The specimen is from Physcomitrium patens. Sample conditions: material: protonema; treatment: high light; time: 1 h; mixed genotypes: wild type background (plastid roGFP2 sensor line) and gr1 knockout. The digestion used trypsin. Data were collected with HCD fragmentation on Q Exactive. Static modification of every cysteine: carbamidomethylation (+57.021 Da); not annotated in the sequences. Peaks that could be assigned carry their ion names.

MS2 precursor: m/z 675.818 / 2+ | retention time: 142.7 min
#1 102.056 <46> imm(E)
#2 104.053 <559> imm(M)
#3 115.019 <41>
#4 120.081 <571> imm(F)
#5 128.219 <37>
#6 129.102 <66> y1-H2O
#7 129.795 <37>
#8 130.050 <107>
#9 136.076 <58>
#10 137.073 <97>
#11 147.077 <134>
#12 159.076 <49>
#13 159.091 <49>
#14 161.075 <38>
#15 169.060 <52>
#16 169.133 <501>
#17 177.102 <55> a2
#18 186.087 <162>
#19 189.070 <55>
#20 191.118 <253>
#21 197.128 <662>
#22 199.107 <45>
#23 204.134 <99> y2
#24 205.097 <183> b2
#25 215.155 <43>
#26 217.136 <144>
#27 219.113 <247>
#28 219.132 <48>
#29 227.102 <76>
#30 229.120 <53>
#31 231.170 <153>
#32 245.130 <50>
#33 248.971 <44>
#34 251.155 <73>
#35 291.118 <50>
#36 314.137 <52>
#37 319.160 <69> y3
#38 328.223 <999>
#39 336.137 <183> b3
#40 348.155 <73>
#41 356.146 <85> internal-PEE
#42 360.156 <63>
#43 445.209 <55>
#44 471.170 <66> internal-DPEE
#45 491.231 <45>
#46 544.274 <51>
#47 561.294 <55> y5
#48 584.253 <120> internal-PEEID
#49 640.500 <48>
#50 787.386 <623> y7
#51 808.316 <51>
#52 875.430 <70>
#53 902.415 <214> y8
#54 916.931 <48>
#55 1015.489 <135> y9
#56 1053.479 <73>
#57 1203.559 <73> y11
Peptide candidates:
1. FGMLDPEEIDGK 0.99
From protein: Peroxiredoxin (LOC112287677, A9RWK3)